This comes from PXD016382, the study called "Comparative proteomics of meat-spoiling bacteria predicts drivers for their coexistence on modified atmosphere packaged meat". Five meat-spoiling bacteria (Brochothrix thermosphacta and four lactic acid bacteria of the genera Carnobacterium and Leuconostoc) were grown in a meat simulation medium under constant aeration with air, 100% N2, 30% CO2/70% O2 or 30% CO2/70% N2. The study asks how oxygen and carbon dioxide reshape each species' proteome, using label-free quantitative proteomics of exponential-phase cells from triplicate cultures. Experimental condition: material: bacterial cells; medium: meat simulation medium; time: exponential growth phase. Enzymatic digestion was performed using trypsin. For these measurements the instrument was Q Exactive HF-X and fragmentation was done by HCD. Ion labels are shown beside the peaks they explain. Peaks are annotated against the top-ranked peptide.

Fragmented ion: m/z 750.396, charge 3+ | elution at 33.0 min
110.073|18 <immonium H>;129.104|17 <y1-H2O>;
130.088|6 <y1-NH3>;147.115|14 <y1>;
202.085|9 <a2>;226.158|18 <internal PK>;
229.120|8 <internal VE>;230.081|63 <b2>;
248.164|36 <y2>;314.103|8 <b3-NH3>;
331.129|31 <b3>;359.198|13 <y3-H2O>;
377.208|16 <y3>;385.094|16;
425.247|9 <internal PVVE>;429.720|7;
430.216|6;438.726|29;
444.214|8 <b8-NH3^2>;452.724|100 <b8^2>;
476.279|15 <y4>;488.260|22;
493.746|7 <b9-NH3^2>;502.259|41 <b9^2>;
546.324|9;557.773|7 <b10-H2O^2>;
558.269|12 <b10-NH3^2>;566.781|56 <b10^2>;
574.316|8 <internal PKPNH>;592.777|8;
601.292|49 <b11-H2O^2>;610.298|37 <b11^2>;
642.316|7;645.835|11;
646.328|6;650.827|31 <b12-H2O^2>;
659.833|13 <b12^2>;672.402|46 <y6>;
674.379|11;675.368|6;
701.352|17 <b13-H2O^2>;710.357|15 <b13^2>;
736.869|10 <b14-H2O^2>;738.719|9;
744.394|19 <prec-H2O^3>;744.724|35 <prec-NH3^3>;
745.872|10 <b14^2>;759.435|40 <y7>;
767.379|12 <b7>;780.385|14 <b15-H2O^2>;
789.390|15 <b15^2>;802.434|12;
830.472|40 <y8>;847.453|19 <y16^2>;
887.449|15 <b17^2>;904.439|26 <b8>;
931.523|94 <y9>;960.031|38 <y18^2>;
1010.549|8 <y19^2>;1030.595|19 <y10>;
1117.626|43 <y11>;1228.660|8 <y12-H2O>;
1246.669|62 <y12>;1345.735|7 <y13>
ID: NDTPKPNHVESVTASPVVETK (prob. 0.99)
Modified residues: none | Theoretical neutral mass: 2248.1335 Da | Cleavages seen: 16 of 20 | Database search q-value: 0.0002 | Protein: Biotin carboxyl carrier protein of acetyl-CoA carboxylase (accB, A0A5F0ME15) | Location: 35-55 | Neutral mass: 2248.166 Da | Residues the ladder does not order: N1-D2, P4-K5, P6-N7, P16-V17